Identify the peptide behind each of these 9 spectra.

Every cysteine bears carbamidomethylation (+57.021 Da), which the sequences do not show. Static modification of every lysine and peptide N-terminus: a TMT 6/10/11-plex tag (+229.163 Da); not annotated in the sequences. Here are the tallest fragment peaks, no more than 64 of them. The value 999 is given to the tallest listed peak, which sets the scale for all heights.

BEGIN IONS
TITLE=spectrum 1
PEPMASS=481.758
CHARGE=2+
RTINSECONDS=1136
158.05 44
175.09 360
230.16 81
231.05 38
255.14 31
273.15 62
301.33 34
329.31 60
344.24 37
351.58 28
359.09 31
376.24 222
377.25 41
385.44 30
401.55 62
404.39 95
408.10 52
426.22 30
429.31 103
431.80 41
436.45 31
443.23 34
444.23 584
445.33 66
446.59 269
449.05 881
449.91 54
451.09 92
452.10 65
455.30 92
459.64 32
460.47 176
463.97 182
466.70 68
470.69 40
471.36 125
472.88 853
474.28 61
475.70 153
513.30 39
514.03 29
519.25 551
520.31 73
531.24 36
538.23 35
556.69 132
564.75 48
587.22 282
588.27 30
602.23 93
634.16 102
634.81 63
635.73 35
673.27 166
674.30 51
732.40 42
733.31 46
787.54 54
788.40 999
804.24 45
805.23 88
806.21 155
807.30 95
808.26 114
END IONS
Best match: VDSAADR, 0.98
Molecular formula: C36[13C]4H68N11[15N]O15; Calculated mass: 961.5032 Da; Cleavages seen: 6 of 6; Protein match: U3 small nucleolar RNA-interacting protein 2 (Rrp9, Q91WM3); Residues whose order the peaks leave open: none
Annotated peaks:
158.05 y1-NH3+
175.09 y1+
273.15 y2-NH3+
329.31 b1+
426.22 b2-H2O+
444.23 b2+
445.33 b2+ isotope
472.88 prec-H2O++
513.30 b3-H2O+
519.25 y5+
520.31 y5+ isotope
531.24 b3+
602.23 b4+
634.16 y6+
673.27 b5+
674.30 b5+ isotope
788.40 b6+

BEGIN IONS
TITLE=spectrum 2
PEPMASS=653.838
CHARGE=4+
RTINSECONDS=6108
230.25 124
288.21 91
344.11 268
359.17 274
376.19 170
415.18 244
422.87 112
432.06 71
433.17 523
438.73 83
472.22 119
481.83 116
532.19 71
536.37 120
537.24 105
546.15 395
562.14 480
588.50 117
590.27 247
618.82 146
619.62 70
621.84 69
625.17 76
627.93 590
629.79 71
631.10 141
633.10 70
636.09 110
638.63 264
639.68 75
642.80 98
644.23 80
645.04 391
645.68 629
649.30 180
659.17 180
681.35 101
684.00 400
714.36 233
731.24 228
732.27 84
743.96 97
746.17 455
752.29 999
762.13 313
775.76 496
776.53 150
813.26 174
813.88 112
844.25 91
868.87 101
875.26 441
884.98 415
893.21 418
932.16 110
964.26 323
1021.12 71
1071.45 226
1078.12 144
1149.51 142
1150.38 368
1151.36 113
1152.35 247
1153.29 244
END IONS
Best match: HLASPQVCEQSCAALCVLALR, 0.99
Molecular formula: C107[13C]4H187N32[15N]O33S3; Calculated mass: 2611.3236 Da; Cleavages seen: 9 of 20; Protein match: Armadillo repeat-containing protein 6 (Armc6, Q8BNU0); Residues whose order the peaks leave open: H1-Q6, E9-C12, C16-V17, L20-R21
Annotated peaks:
288.21 y2+
359.17 y3+
422.87 y7++
432.06 b6++
472.22 y4+
481.83 b7++
562.14 b8++
649.30 prec-H2O++++
681.35 y12++ or b10-H2O++
714.36 y6-NH3+
731.24 y6+
732.27 y6+ isotope
746.17 y13++
813.88 b12++
844.25 y7+
875.26 y15++
884.98 b14++
1071.45 b17++

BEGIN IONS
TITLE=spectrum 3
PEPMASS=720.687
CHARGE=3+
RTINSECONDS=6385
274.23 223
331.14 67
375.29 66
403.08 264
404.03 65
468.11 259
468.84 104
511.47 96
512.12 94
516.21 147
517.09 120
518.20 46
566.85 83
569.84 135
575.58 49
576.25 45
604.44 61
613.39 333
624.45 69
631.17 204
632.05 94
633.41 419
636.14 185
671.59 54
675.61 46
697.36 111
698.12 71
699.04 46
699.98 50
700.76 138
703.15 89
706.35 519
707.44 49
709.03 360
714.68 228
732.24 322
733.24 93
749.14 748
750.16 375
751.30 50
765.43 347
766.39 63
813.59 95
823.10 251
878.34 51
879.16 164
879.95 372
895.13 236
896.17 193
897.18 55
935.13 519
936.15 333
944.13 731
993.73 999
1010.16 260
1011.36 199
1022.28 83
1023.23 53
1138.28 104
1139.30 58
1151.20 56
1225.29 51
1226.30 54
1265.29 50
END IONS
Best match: ENYIWSQDYTDLEVR, 0.99
Molecular formula: C94[13C]4H143N22[15N]O32; Calculated mass: 2159.0374 Da; Cleavages seen: 12 of 14; Protein match: NudC domain-containing protein 3 (Nudcd3, Q8R1N4); Residues whose order the peaks leave open: E1-Y3
Annotated peaks:
274.23 y2+
331.14 a1+
403.08 y3+
404.03 y3+ isotope
468.11 b5++
516.21 y4+
566.85 b7-H2O++
569.84 y9++
575.58 b7++
613.39 y10++
631.17 y5+
632.05 y5+ isotope
633.41 b8++
636.14 b3+
697.36 y11-H2O++
706.35 y11++
732.24 y6+
733.24 y6+ isotope
749.14 b4+
750.16 b4+ isotope
765.43 b10++
823.10 b11++
878.34 y7-NH3+
879.16 b12++
895.13 y7+
935.13 b5+ or b13-H2O++
944.13 b13++
993.73 b14++
1010.16 y8+
1022.28 b6+
1023.23 b6+ isotope
1138.28 y9+
1139.30 y9+ isotope
1225.29 y10+
1265.29 b8+

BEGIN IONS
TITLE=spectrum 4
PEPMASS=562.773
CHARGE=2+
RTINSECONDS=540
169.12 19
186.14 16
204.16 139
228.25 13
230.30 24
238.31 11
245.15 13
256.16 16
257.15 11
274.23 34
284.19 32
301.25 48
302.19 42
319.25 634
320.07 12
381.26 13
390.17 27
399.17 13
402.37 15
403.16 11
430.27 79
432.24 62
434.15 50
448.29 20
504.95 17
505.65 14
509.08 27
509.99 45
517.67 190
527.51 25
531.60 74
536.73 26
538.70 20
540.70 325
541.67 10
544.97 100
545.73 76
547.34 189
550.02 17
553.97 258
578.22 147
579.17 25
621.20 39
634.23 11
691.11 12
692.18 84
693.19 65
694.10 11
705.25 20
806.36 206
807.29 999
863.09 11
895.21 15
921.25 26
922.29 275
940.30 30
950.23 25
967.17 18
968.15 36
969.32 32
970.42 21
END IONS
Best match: SDDSATGSR, 0.99
Molecular formula: C40[13C]4H74N13[15N]O20; Calculated mass: 1123.5308 Da; Cleavages seen: 5 of 8; Protein match: GAS2-like protein 1 (Gas2l1, Q8JZP9); Residues whose order the peaks leave open: S1-D2, S4-A5, G7-S8
Annotated peaks:
301.25 y3-H2O+
319.25 y3+
432.24 b2+
547.34 b3+
553.97 prec-H2O++
578.22 y6+
579.17 y6+ isotope
705.25 b5+
806.36 b6+
922.29 a8+
950.23 b8+

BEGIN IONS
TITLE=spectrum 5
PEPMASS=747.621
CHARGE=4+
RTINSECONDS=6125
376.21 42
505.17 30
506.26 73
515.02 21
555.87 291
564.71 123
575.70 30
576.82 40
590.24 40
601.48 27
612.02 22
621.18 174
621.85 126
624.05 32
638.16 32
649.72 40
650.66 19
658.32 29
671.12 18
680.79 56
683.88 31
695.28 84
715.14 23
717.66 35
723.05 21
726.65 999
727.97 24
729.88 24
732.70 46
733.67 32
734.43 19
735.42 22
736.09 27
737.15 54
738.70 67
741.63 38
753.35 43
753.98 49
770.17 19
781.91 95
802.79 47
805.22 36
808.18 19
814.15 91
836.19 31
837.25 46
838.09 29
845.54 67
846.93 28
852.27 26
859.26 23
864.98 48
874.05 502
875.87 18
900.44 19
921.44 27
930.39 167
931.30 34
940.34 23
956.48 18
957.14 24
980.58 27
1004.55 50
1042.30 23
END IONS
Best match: FTAESYTVLGDTLIDGGEHYWEVR, 0.90
Molecular formula: C133[13C]4H200N31[15N]O43; Calculated mass: 2986.4552 Da; Cleavages seen: 3 of 23; Protein match: Fibronectin type III and SPRY domain-containing protein 1 (Fsd1, Q7TPM6); Residues whose order the peaks leave open: F1-V8, D11-R24
Annotated peaks:
814.15 y21+++ or b13++
845.54 y14++
874.05 y15++
930.39 y16++

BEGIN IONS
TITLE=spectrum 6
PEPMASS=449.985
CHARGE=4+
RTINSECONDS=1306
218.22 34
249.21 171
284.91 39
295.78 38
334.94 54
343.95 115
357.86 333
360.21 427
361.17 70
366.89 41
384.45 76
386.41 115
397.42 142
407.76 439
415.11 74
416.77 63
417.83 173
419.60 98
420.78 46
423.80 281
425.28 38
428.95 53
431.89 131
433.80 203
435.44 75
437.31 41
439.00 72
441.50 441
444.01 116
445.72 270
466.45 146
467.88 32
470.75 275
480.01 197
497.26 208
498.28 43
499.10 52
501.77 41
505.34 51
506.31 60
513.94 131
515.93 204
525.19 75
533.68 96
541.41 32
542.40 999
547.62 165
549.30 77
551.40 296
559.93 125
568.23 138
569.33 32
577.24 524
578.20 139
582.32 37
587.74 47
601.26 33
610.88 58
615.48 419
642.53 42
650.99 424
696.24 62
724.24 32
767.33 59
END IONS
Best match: YLAHGCVAQAHGQR, 0.99
Molecular formula: C74[13C]4H122N25[15N]O21S; Calculated mass: 1795.9103 Da; Cleavages seen: 10 of 13; Protein match: Protein dispatched homolog 2 (Disp2, Q8CIP5); Residues whose order the peaks leave open: Y1-L2, G12-R14
Annotated peaks:
249.21 y4++
357.86 b4++
360.21 y3+
361.17 y3+ isotope
386.41 b5++
407.76 y11+++
433.80 y8++
445.72 prec-H2O++++
466.45 b6++
497.26 y4+
498.28 y4+ isotope
506.31 b2+
513.94 y9++
515.93 b7++
542.40 y10++
549.30 a3+
551.40 b8++
568.23 y5+
569.33 y5+ isotope
577.24 b3+
578.20 b3+ isotope
610.88 y11++
615.48 b9++
650.99 b10++
767.33 y7+

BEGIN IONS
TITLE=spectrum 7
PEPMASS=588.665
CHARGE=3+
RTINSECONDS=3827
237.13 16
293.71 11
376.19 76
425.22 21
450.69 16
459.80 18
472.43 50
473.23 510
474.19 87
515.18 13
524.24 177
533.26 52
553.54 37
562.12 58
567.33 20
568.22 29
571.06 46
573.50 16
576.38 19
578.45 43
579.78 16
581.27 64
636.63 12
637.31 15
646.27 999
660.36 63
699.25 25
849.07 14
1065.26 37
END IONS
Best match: SSTEQSSEILPK, 0.90
Molecular formula: C70[13C]8H132N16[15N]2O27; Calculated mass: 1762.9718 Da; Cleavages seen: 3 of 11; Protein match: Rab proteins geranylgeranyltransferase component A 1 (Chm, Q9QXG2); Residues whose order the peaks leave open: S1-S6, S7-E8, P11-K12
Annotated peaks:
425.22 b6++
473.23 y2+
474.19 y2+ isotope
524.24 b8-H2O++
533.26 b8++
568.22 y3-H2O+
646.27 b10++
699.25 y4+
1065.26 b8+

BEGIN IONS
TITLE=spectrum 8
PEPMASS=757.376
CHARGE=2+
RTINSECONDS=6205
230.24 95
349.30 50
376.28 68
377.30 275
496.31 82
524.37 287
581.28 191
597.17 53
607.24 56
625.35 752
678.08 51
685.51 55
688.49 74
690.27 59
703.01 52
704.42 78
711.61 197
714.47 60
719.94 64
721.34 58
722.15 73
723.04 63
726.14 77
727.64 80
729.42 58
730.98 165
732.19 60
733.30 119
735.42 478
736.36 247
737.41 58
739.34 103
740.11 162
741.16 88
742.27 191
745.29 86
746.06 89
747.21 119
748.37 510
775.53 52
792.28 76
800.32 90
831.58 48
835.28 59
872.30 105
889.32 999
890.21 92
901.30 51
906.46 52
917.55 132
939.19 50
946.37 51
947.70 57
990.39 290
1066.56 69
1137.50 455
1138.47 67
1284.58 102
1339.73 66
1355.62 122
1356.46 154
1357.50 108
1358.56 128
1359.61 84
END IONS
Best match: FFTPPSCWSR, 0.99
Molecular formula: C68[13C]4H101N16[15N]O17S; Calculated mass: 1512.7387 Da; Cleavages seen: 7 of 9; Protein match: [F-actin]-monooxygenase MICAL3 (Mical3, Q8CJ19); Residues whose order the peaks leave open: P5-S6, W8-S9
Annotated peaks:
349.30 a1+
377.30 b1+
496.31 a2+
524.37 b2+
607.24 b3-H2O+
625.35 b3+
704.42 b4-H2O+
748.37 prec-H2O++
792.28 y6+
872.30 y7-NH3+
889.32 y7+
890.21 y7+ isotope
906.46 b6+
990.39 y8+
1066.56 b7+
1137.50 y9+
1138.47 y9+ isotope
1339.73 b9+

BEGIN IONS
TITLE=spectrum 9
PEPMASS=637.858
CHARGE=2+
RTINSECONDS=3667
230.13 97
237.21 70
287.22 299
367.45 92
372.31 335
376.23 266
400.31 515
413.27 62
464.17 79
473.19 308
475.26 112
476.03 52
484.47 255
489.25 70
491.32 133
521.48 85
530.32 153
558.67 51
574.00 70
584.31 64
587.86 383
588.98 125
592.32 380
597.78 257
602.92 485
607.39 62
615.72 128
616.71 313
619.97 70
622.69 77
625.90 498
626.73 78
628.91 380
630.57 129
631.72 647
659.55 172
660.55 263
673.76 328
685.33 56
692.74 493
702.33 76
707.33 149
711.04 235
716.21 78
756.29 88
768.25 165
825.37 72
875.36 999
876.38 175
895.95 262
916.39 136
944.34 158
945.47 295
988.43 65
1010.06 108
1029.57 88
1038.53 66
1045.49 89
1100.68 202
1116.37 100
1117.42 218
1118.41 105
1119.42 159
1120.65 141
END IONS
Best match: GLPSTACLAR, 0.99
Molecular formula: C51[13C]4H96N15[15N]O16S; Calculated mass: 1273.7015 Da; Cleavages seen: 8 of 9; Protein match: Cationic amino acid transporter 4 (Slc7a4, Q8BLQ7); Residues whose order the peaks leave open: P3-S4
Annotated peaks:
287.22 b1+
372.31 a2+
400.31 b2+
584.31 b4+
628.91 prec-H2O++
685.33 b5+
756.29 b6+
875.36 y8+
876.38 y8+ isotope
916.39 b7+
988.43 y9+
1029.57 b8+
1100.68 b9+

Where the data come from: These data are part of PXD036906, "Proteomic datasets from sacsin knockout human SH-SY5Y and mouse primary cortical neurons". In terms of species, the sample is from Mus musculus. Protease used: trypsin. The method of fragmentation was CID. Fragment m/z values are accurate only to about 0.5.